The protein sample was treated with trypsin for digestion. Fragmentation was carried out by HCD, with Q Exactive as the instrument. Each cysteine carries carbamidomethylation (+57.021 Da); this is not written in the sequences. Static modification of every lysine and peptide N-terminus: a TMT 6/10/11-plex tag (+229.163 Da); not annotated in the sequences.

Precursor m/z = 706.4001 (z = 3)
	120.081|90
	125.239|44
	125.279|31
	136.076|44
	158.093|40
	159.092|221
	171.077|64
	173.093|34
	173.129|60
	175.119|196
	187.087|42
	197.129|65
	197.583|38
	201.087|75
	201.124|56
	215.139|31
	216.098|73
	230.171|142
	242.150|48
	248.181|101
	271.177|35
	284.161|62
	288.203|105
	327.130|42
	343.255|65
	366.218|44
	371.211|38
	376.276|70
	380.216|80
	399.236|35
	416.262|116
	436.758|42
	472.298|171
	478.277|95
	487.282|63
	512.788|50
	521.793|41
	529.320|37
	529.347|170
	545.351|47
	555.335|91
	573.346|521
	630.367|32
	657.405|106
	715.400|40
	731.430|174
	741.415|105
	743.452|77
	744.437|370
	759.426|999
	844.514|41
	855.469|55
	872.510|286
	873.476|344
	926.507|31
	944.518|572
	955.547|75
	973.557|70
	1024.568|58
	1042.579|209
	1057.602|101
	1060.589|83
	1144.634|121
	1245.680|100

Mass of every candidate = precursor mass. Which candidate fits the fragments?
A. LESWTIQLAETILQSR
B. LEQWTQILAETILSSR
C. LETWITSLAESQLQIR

Answer: C (LETWITSLAESQLQIR). The number of matched b and y ions is 3 for A, 4 for B and 18 for C.

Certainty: 99%
Ion assignments: y1-NH3 158.09, Imm-W 159.09, int AE-CO 173.09, int SL-CO 173.13, y1 175.12, int IT-H2O 197.13, int AE 201.09, int SL 201.12, int IT 215.14, int SQ 216.10, intact tag 230.17, int QL 242.15, y2-NH3 271.18, y2 288.20, b1 343.26, y3-NH3 399.24, y3 416.26, b2 472.30, y4 529.35, a3 545.35, b3-H2O 555.34, b3 573.35, y5 657.41, a4 731.43, b4-H2O 741.42, y6 744.44, b4 759.43, a5 844.51, y7-H2O 855.47, b5 872.51, y7 873.48, y8-H2O 926.51, y8 944.52, b6-H2O 955.55, b6 973.56, b7-H2O 1042.58, y9 1057.60, b7 1060.59, y10 1144.63, y11 1245.68